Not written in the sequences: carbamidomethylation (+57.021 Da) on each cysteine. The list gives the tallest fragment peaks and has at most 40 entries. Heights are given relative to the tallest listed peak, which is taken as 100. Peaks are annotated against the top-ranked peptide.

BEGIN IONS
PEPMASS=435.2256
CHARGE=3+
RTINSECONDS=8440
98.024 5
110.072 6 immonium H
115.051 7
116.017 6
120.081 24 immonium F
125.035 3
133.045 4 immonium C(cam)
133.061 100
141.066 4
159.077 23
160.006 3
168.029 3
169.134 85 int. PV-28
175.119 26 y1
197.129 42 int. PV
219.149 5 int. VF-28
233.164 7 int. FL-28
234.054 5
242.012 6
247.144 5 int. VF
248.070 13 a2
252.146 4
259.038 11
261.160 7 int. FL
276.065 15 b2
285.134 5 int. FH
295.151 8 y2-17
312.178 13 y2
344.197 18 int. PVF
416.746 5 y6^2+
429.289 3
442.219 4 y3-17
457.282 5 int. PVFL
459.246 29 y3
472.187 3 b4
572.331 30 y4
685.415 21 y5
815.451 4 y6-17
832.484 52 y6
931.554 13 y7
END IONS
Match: DCPVFLLFHR - very strong, 99%
Chemical formula: C61H90N16O14S; Calculated mass: 1302.6543 Da; Precursor mass error: +0.5 ppm; Intensity explained: 71%; Backbone bonds with an ion: 8 of 9; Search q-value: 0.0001; Protein's organism: Caenorhabditis elegans; Observed mass: 1302.655 Da; Order taken from the database: D1-C2

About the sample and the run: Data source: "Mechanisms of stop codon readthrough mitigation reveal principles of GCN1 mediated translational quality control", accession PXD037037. Species in the dataset: Caenorhabditis elegans and Homo sapiens. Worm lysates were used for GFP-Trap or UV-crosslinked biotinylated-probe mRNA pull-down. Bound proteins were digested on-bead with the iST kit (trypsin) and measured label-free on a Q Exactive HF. Digestion protease: trypsin. The fragmentation method was HCD, and the measurements were made on Q Exactive HF.